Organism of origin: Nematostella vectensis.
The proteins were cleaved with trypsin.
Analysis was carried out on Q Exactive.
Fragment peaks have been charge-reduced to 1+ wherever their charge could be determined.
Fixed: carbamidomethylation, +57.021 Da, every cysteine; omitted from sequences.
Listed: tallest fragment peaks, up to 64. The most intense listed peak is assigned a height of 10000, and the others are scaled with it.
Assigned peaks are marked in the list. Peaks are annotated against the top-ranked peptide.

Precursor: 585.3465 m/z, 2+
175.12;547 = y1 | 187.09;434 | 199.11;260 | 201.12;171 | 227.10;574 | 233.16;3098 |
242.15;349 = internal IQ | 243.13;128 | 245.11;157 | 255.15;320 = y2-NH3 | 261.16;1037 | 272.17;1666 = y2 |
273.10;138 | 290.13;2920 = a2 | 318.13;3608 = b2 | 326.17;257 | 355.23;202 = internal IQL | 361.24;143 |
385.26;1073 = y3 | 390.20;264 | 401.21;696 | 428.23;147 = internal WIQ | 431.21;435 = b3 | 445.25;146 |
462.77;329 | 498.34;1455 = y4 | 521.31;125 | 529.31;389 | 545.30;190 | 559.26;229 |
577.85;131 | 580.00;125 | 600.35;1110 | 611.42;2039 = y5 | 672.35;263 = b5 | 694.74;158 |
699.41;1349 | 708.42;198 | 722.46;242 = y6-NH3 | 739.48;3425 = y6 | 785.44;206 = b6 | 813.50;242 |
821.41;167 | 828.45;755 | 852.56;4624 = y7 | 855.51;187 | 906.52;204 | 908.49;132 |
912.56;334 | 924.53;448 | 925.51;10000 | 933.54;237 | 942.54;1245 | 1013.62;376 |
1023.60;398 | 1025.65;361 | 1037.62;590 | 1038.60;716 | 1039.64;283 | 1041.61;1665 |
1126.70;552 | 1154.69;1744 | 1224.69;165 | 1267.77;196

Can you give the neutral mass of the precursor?
1168.678 Da, obtained as 2 × (m/z − 1.00728).

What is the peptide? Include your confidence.
MWIQLLIPR (high, 99%)

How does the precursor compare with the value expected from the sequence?
The error is -0.5 ppm relative to the theoretical m/z of 585.3468.